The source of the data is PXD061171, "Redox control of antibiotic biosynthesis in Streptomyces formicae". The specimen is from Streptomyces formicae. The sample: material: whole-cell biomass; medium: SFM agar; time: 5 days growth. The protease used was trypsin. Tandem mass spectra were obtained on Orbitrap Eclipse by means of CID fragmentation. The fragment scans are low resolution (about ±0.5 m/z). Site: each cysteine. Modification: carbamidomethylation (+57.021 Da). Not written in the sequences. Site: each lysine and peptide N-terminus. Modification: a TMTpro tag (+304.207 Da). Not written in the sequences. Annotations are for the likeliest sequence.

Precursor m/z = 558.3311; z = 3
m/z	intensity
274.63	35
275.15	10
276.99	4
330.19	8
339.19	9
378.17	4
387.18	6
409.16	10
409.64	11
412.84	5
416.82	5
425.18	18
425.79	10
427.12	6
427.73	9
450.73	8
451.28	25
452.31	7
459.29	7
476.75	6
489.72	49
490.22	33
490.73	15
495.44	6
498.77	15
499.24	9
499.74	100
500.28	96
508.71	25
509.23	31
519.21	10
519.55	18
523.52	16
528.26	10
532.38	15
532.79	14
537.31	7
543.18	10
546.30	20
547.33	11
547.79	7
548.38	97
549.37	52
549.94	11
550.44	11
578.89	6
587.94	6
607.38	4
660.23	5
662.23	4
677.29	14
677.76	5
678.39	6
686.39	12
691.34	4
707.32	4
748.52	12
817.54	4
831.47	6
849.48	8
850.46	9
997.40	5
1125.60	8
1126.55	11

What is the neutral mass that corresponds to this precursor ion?
Applying (m/z − 1.00728) × 3 yields 1671.971 Da.

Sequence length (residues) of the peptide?
It has 9 residues.

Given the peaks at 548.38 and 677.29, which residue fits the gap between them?
Difference 128.91, in line with glutamate (E) (residue mass 129.04).

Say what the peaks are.
451.28	y1 +K
548.38	y2 +P
274.63	y2(2+)
677.29	y3 +E
339.19	y3(2+)
412.84	y4(2+) +F
519.55	b2 +TL
748.52	b4 +TQ
849.48	b5 +T
425.18	b5(2+)
498.77	b6(2+) +F
1125.60	b7 +E
831.47	b5-H2O
489.72	b6-H2O(2+)
378.17	a1
452.31	y1+i

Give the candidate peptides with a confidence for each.
TLTQTFEPK - confident